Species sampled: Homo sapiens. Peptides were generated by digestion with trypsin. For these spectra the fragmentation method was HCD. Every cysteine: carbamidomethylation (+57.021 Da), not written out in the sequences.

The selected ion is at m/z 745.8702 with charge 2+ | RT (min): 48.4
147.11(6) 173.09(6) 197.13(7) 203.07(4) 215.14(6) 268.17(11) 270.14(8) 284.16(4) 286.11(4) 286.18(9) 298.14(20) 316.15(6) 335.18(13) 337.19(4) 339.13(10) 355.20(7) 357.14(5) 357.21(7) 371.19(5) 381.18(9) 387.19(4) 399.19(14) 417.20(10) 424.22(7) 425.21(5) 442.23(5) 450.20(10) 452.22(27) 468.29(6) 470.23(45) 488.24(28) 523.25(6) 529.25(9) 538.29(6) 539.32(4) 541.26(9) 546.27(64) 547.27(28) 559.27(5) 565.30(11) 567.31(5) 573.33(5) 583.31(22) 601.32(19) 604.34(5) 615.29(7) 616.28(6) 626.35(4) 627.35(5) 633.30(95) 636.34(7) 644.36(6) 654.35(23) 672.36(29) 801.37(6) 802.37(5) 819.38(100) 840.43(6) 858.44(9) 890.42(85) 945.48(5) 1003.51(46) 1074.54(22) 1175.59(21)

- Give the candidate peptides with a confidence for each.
    N(+0.98)SITALAWSPNGMK 99%

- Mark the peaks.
  y1 = 147.11 | int(TA) = 173.09 | int(IT-H2O) = 197.13 | b2 = 203.07 | int(IT) = 215.14 | int(ITA-H2O) = 268.17 | int(ITA) = 286.18 | b3-H2O = 298.14 | b3 = 316.15 | y3 = 335.18 | int(TALA) = 357.21 | b4-H2O = 399.19 | b4 = 417.20 | b5-H2O = 470.23 | b5 = 488.24 | y5-NH3 = 529.25 | y5 = 546.27 | a6 = 573.33 | b6-H2O = 583.31 | b6 = 601.32 | y6-H2O = 615.29 | y6-NH3 = 616.28 | y6 = 633.30 | a7 = 644.36 | b7-H2O = 654.35 | b7 = 672.36 | y7-H2O = 801.37 | y7 = 819.38 | b8-H2O = 840.43 | b8 = 858.44 | y8 = 890.42 | b9 = 945.48 | y9 = 1003.51 | y10 = 1074.54 | y11 = 1175.59